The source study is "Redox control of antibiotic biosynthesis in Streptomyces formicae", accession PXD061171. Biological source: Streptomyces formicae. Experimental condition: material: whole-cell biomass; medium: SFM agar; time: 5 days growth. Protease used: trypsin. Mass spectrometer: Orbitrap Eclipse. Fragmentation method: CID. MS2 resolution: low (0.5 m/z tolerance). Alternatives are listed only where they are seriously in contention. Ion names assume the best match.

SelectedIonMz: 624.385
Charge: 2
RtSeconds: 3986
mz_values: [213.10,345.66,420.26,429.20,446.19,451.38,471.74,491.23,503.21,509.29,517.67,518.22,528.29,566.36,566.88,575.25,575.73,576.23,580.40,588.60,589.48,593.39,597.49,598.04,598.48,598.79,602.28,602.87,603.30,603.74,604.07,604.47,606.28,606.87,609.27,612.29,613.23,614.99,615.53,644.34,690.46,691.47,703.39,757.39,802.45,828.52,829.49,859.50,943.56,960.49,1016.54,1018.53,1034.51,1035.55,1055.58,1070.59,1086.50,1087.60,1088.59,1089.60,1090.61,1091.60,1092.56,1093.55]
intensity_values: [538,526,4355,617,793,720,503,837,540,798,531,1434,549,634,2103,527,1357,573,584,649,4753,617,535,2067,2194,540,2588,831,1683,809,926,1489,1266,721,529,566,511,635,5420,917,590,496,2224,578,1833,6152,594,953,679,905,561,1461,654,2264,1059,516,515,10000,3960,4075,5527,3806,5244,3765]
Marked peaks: 446.19 y4; 644.34 y6; 757.39 y7; 828.52 y8; 420.26 b1; 491.23 b2; 703.39 b4; 802.45 b5; 859.50 b6; 960.49 b7; 429.20 y4-NH3; 528.29 y5-NH3; 943.56 b7-NH3; 1055.58 b8-H2O; 615.53 precursor-H2O++; 829.49 y8 isotope
Match: (tmtpro)-DAIVVGTLR
Confidence: firm, 99%
PTMs: a TMTpro tag on the N-terminus; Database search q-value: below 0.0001; Taxon: Streptomyces formicae; Measured neutral mass: 1246.755 Da